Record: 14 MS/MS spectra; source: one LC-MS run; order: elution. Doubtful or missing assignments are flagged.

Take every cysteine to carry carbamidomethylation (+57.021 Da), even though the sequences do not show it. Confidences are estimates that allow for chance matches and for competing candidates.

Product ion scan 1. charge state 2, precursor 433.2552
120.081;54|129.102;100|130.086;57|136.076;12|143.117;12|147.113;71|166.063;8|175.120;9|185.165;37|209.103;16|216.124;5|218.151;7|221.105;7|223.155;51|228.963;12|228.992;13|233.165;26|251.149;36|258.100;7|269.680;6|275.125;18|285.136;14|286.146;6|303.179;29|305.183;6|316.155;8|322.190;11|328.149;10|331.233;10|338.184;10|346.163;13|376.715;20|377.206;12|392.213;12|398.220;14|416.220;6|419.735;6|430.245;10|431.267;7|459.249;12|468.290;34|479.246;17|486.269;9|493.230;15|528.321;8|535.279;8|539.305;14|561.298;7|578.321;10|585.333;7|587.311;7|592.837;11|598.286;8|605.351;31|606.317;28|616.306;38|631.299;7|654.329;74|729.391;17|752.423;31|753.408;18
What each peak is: nothing assigned
Likeliest peptide: no confident match

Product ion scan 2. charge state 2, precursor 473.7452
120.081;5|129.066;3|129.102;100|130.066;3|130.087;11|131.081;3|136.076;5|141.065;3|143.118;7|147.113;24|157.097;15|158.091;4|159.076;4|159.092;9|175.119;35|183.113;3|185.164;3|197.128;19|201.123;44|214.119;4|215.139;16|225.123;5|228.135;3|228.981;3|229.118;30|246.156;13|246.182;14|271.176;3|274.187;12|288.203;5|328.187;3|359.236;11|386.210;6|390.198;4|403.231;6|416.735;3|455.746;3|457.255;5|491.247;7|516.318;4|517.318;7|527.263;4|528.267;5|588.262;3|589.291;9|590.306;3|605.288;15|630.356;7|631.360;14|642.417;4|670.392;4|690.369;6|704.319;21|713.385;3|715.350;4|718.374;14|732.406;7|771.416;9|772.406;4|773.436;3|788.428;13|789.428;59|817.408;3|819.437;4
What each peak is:
| m/z | ion |
|---|---|
| 147.113 | y1 |
| 390.198 | y4 |
| 491.247 | y5 |
| 605.288 | y6 |
| 718.374 | y7 |
| 229.118 | b2 |
| 129.102 | y1-H2O |
| 130.087 | y1-NH3 |
| 588.262 | y6-NH3 |
| 201.123 | a2 |
Likeliest peptide: DLINTGGEK (90%)
Mods: none; Order taken from the database: D1-L2, G6-E8

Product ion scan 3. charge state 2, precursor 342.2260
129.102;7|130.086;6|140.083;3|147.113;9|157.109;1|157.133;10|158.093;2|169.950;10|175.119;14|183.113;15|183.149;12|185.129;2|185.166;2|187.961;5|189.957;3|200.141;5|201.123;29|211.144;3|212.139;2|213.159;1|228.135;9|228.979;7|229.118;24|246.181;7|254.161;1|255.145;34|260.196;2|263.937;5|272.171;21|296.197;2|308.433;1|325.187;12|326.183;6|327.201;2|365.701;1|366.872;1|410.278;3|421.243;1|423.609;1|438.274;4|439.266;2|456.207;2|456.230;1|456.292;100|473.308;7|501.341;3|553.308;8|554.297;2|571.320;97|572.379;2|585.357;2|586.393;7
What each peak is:
| m/z | ion |
|---|---|
| 147.113 | y1 |
| 246.181 | y2 |
| 473.308 | y5 |
| 211.144 | b2 |
| 325.187 | b4 |
| 438.274 | b5 |
| 129.102 | y1-H2O |
| 130.086 | y1-NH3 |
| 183.149 | a2 |
| 410.278 | a5 |
Likeliest peptide: LPGGLVK (25%)

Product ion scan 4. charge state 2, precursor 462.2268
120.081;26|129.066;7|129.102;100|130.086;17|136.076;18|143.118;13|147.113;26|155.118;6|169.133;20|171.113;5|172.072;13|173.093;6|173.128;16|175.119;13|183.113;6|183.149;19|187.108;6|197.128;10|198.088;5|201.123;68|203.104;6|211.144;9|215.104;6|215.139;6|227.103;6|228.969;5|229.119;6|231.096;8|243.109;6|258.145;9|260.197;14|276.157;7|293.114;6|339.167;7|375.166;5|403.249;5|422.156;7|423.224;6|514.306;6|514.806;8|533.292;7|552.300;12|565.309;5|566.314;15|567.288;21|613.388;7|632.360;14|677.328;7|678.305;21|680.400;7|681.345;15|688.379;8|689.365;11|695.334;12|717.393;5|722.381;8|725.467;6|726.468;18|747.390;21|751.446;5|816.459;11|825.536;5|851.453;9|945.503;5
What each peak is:
| m/z | ion |
|---|---|
| 147.113 | y1 |
| 276.157 | y2 |
| 423.224 | y3 |
| 567.288 | y5 |
| 695.334 | y6 |
| 229.119 | b2 |
| 129.102 | y1-H2O |
| 130.086 | y1-NH3 |
| 258.145 | y2-H2O |
| 677.328 | y6-H2O |
| 678.305 | y6-NH3 |
| 339.167 | b3-H2O |
| 201.123 | a2 |
| 120.081 | imm(F) |
Likeliest peptide: DLQGSFEK (90%)
Mods: none; Order taken from the database: D1-L2, G4-S5

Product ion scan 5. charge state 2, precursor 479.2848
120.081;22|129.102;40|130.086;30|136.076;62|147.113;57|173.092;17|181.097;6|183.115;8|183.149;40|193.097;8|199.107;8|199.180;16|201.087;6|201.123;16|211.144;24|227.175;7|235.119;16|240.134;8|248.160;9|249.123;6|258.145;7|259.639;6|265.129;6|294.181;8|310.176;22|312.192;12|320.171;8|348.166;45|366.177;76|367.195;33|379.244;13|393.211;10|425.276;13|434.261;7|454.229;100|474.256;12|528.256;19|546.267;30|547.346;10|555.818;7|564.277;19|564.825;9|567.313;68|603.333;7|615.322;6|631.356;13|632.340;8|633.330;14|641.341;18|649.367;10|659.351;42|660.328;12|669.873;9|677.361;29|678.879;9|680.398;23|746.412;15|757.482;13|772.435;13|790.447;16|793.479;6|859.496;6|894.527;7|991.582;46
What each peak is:
| m/z | ion |
|---|---|
| 147.113 | y1 |
| 434.261 | y4 |
| 547.346 | y5 |
| 757.482 | y7 |
| 379.244 | y7^2+ |
| 201.087 | b2 |
| 129.102 | y1-H2O |
| 130.086 | y1-NH3 |
| 393.211 | b4-H2O |
| 173.092 | a2 |
Likeliest peptide: AEPLISSLK (70%)

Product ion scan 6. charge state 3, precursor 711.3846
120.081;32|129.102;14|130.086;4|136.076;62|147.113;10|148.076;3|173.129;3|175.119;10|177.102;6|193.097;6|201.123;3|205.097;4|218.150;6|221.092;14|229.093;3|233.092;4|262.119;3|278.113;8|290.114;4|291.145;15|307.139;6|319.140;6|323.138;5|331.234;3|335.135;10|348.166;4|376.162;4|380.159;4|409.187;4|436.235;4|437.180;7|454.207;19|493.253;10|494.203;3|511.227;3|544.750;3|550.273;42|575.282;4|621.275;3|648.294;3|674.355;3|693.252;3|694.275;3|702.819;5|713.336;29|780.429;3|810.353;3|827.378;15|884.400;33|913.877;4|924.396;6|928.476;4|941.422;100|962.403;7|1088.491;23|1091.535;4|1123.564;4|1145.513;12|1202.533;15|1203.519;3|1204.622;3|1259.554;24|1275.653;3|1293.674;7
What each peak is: nothing assigned
Likeliest peptide: unidentified

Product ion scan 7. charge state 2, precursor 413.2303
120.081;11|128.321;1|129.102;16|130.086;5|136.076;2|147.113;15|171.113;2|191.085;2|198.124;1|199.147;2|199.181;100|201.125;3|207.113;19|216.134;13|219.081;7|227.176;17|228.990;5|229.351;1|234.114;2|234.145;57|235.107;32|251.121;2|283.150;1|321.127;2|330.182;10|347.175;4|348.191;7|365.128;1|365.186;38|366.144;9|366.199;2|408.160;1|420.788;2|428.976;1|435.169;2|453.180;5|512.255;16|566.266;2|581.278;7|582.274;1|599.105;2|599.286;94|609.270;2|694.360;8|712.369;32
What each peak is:
| m/z | ion |
|---|---|
| 147.113 | y1 |
| 234.145 | y2 |
| 365.186 | y3 |
| 512.255 | y4 |
| 599.286 | y5 |
| 712.369 | y6 |
| 227.176 | b2 |
| 129.102 | y1-H2O |
| 130.086 | y1-NH3 |
| 216.134 | y2-H2O |
| 347.175 | y3-H2O |
| 581.278 | y5-H2O |
| 694.360 | y6-H2O |
| 199.181 | a2 |
| 191.085 | MS-CO internal |
| 201.125 | LS internal |
| 207.113 | SF-CO internal |
| 219.081 | MS internal |
| 235.107 | SF internal |
| 330.182 | LSF-H2O internal |
| 348.191 | LSF internal |
| 453.180 | SFMS internal |
| 120.081 | imm(F) |
Likeliest peptide: LLSFMSK (98%)
Mods: none; Order taken from the database: none

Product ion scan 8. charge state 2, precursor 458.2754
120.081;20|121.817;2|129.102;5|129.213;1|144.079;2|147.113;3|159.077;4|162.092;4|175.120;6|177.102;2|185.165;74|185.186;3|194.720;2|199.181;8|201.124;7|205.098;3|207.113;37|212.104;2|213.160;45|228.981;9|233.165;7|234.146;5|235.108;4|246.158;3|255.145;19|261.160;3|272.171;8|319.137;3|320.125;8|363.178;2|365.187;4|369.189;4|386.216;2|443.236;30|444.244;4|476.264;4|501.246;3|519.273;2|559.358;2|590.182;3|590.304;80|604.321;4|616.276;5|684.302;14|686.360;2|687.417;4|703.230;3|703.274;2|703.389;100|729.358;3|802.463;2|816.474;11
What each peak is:
| m/z | ion |
|---|---|
| 175.120 | y1 |
| 272.171 | y2 |
| 386.216 | y3 |
| 443.236 | y4 |
| 590.304 | y5 |
| 703.389 | y6 |
| 816.474 | y7 |
| 213.160 | b2 |
| 255.145 | y2-NH3 |
| 369.189 | y3-NH3 |
| 686.360 | y6-NH3 |
| 185.165 | a2 |
| 177.102 | FG-CO internal |
| 205.098 | FG internal |
| 212.104 | NP internal |
| 233.165 | IF-CO internal |
| 261.160 | IF internal |
| 120.081 | imm(F) |
Likeliest peptide: VLIFGNPR (99%)
Mods: none; Order taken from the database: none

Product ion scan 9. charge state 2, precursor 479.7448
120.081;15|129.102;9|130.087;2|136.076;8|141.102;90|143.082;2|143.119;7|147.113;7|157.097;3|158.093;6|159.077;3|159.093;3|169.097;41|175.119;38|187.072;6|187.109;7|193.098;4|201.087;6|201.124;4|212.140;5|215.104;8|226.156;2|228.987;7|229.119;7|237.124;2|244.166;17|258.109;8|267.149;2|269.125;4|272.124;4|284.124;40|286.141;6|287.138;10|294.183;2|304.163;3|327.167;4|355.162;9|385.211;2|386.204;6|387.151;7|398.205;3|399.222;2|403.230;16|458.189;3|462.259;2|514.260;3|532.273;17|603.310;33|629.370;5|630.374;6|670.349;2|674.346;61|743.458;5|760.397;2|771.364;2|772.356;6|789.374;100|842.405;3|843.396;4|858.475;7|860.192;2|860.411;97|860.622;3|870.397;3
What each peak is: nothing assigned
Likeliest peptide: none found

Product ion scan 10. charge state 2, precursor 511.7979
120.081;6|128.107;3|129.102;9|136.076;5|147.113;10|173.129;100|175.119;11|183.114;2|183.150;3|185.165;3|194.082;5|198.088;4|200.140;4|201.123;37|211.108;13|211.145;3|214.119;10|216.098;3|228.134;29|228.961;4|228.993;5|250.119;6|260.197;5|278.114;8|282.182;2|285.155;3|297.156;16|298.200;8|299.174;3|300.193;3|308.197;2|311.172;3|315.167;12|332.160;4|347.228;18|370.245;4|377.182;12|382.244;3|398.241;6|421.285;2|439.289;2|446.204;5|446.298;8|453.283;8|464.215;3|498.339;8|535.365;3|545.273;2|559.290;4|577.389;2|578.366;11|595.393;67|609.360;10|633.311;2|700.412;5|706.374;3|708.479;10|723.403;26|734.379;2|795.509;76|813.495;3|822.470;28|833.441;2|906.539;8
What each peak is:
| m/z | ion |
|---|---|
| 147.113 | y1 |
| 260.197 | y2 |
| 347.228 | y3 |
| 446.298 | y4 |
| 609.360 | y5 |
| 723.403 | y6 |
| 822.470 | y7 |
| 201.123 | b2 |
| 300.193 | b3 |
| 129.102 | y1-H2O |
| 706.374 | y6-NH3 |
| 183.114 | b2-H2O |
| 282.182 | b3-H2O |
| 559.290 | b5-H2O |
| 173.129 | a2 |
| 377.182 | VNY internal |
| 464.215 | NYVS internal |
| 136.076 | imm(Y) |
Likeliest peptide: SLVNYVSLK (99%)
Mods: none; Order taken from the database: S1-L2
Likely also present: VQSLPPILR (2+, m/z 511.82): y1 175.119, b2 228.134, b3 315.167, y4 498.339, y5 595.393, y6 708.479, y7 795.509

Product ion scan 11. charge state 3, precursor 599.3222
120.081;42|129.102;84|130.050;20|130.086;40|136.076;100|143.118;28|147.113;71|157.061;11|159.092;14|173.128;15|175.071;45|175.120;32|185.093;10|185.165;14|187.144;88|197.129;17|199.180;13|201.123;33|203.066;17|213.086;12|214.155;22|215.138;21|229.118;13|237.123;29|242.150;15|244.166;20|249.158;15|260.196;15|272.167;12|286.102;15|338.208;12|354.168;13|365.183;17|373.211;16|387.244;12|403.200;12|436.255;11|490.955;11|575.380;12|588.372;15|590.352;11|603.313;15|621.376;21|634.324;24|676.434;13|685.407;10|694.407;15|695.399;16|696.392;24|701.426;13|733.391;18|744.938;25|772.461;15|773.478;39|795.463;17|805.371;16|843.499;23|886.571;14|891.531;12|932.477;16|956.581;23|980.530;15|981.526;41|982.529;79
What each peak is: nothing assigned
Likeliest peptide: no confident match

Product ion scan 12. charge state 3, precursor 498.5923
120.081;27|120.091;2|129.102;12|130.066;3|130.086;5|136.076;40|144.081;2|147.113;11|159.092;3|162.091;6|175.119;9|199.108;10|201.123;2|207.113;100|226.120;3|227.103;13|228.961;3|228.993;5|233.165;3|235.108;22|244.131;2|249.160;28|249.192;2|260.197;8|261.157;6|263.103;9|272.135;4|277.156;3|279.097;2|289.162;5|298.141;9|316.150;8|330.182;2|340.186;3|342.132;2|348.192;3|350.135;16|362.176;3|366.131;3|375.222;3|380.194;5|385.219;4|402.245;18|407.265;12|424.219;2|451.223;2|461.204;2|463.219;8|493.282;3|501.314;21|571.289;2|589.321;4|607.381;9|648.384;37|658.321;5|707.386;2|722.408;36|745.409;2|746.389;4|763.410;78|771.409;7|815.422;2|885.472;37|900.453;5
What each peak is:
| m/z | ion |
|---|---|
| 147.113 | y1 |
| 375.222 | y3 |
| 589.321 | y5 |
| 815.422 | y7 |
| 380.194 | b3 |
| 493.282 | b4 |
| 340.186 | b5^2+ |
| 129.102 | y1-H2O |
| 130.086 | y1-NH3 |
| 244.131 | y2-H2O |
| 362.176 | b3-H2O |
| 159.092 | imm(W) |
Likeliest peptide: LEHIWPEDVLDK (75%)

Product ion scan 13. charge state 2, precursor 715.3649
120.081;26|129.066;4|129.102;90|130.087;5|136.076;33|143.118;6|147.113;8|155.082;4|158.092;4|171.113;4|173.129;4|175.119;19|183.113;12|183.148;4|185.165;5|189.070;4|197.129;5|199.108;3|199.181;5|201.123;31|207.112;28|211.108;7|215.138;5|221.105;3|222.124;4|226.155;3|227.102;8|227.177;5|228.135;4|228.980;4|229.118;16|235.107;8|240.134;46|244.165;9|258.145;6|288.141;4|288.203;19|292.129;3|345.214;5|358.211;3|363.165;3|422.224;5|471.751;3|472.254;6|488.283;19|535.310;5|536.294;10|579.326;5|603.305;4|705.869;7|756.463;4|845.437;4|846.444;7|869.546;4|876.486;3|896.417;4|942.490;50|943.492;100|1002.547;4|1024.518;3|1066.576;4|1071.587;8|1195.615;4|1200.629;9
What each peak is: nothing assigned
Likeliest peptide: none found

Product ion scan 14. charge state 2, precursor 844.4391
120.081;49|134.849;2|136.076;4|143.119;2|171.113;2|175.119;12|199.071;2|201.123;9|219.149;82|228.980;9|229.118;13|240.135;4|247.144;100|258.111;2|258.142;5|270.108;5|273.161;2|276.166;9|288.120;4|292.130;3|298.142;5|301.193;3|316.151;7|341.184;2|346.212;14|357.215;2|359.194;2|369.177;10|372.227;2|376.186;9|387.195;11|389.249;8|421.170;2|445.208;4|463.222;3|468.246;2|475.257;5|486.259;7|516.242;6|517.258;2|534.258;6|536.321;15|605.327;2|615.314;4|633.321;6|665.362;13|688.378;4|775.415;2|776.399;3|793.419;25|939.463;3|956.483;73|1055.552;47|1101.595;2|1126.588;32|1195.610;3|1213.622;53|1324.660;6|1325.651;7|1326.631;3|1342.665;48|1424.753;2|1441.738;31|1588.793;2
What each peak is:
| m/z | ion |
|---|---|
| 175.119 | y1 |
| 1126.588 | y9 |
| 1213.622 | y10 |
| 1342.665 | y11 |
| 1441.738 | y12 |
| 1588.793 | y13 |
| 247.144 | b2 |
| 346.212 | b3 |
| 475.257 | b4 |
| 1195.610 | y10-H2O |
| 1324.660 | y11-H2O |
| 219.149 | a2 |
| 201.123 | SI internal |
| 229.118 | VE internal |
| 292.130 | YQ internal |
| 298.142 | VES-H2O internal |
| 316.151 | VES internal |
| 376.186 | FVE internal |
| 421.170 | YQE internal |
| 463.222 | FVES internal |
| 534.258 | IYQE internal |
| 120.081 | imm(F) |
| 136.076 | imm(Y) |
Likeliest peptide: VFVESSIYQEFLAR (85%)
Mods: none; Order taken from the database: S6-A13

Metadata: Peptides were produced with trypsin as the protease. The peptide ions were fragmented by HCD; the mass spectrometer was Orbitrap Exploris 480.